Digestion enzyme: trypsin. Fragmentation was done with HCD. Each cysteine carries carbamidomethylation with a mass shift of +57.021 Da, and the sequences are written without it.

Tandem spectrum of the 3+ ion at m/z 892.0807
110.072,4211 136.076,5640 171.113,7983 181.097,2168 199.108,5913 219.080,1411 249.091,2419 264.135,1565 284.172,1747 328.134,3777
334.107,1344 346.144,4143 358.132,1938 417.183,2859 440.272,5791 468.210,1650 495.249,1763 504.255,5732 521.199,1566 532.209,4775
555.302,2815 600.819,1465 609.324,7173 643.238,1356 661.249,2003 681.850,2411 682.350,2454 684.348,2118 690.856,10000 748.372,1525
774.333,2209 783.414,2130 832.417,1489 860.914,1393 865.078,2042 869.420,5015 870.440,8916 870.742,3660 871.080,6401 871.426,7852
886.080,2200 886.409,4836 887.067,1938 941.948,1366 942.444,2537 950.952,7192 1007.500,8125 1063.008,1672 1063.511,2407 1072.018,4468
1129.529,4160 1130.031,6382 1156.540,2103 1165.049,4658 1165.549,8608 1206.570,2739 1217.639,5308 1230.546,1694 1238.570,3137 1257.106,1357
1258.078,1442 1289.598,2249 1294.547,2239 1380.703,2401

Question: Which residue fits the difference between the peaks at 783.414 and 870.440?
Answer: With a residue mass of 87.032, serine (S) matches the gap of 87.026.

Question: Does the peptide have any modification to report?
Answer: Yes. Mods: oxidation on M3.

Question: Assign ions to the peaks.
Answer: y2+ 284.172, y3+ 440.272, y4+ 555.302, y5+ 684.348, y6+ 783.414, y7+ 870.440, y8+ 1007.500, y8++ 504.255, y10+ 1217.639, y10++ 609.324, y11+ 1380.703, y11++ 690.856, y12++ 748.372, y14++ 869.420, y15++ 950.952, y17++ 1072.018, y18++ 1129.529, y19++ 1165.049, y20++ 1238.570, b2+ 199.108, b3+ 346.144, b4+ 417.183, b5+ 532.209, b6+ 661.249, b7+ 774.333, y8-H2O++ 495.249, y11-H2O++ 681.850, y11-NH3++ 682.350, y14-NH3++ 860.914, y15-H2O++ 941.948, y15-NH3++ 942.444, y17-H2O++ 1063.008, y17-NH3++ 1063.511, y19-NH3++ 1156.540, y20-CH4SO++ 1206.570, b2-H2O+ 181.097, b3-H2O+ 328.134, b5-CH4SO+ 468.210, b6-H2O+ 643.238, a2+ 171.113, parent-CH4SO+++ 870.742, parent-H2O+++ 886.080, parent-NH3+++ 886.409, internal M(ox)A 219.080, internal TM(ox) 249.091, internal M(ox)AD 334.107, internal YNQD 521.199, immonium H 110.072, immonium Y 136.076, parent-CH4SO+++ isotope 871.080, y18++ isotope 1130.031, y19++ isotope 1165.549

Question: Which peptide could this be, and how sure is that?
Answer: PTM(ox)ADELYNQDYPIHSVEDRHK (almost certain)

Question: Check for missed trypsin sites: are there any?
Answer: Yes, 1; the enzyme did not cut after R20.

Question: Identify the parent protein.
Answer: Glycine amidinotransferase, mitochondrial (GATM, P50440), residues 216 to 237.

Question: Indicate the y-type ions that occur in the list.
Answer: y2, y3, y4, y5, y6, y7, y8, y10, y11, y12, y14, y15, y17, y18, y19 and y20.

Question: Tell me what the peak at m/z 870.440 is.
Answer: Ion y7+ is the peak at m/z 870.440: the last 7 residues (SVEDRHK), charge 1+.